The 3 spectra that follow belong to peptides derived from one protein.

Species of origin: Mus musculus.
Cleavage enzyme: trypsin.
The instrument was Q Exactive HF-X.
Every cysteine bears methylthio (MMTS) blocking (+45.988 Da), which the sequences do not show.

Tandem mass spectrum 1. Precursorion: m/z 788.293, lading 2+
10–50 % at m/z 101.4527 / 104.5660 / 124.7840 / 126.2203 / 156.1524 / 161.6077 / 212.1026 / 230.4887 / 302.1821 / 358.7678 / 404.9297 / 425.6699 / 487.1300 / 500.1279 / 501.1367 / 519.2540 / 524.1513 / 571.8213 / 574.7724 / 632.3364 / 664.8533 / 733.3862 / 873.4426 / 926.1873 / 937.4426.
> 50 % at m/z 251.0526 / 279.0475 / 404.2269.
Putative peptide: CECPNGM[+15.9949]TLDATGR (very high)
What each peak is: internal PN at 212.10; a2+ at 251.05; b2+ at 279.05; y4+ at 404.23; y5+ at 519.25; y11++ at 574.77; y6+ at 632.34; y7+ at 733.39; y9-CH4SO+ at 873.44; y9+ at 937.44

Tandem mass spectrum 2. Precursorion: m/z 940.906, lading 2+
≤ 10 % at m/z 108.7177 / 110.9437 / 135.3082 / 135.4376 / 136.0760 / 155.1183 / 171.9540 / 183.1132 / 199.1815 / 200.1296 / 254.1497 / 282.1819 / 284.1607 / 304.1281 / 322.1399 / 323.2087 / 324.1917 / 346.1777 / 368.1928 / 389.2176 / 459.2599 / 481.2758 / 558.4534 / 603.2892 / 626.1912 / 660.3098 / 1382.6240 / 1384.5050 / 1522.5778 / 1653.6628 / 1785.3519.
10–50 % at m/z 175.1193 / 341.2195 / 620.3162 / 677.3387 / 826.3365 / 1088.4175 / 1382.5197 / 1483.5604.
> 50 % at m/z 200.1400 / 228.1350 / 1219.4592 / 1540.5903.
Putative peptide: NLIGTYMCICGPGYQR (very high)
What each peak is: immonium Y at 136.08; y1+ at 175.12; a2+ at 200.14; b2+ at 228.14; internal GTY-H2O at 304.13; internal GTY at 322.14; b3-H2O+ at 323.21; b3-NH3+ at 324.19; b3+ at 341.22; b5-H2O+ at 481.28; y5-NH3+ at 603.29; y5+ at 620.32; y6-NH3+ at 660.31; y6+ at 677.34; y7+ at 826.34; y9+ at 1088.42; y10+ at 1219.46; y11+ at 1382.52; y12+ at 1483.56; y13-H2O+ at 1522.58; y13+ at 1540.59; y14+ at 1653.66

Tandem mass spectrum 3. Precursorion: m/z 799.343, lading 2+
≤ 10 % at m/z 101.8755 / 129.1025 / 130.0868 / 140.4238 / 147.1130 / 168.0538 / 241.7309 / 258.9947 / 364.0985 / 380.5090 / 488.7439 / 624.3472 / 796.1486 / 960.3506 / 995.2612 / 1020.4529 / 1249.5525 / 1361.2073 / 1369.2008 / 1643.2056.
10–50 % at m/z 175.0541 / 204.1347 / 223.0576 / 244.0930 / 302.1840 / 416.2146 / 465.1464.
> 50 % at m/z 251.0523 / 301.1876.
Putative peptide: TCVDINECVLDPGK (very high)
What each peak is: y1-H2O+ at 129.10; y1-NH3+ at 130.09; y1+ at 147.11; y2+ at 204.13; a2+ at 223.06; internal NE at 244.09; b2+ at 251.05; y3+ at 301.19; internal CVD at 364.10; y4+ at 416.21; b4+ at 465.15; y9+ at 1020.45

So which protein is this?
Fibrillin-1 (Fbn1, Q61554).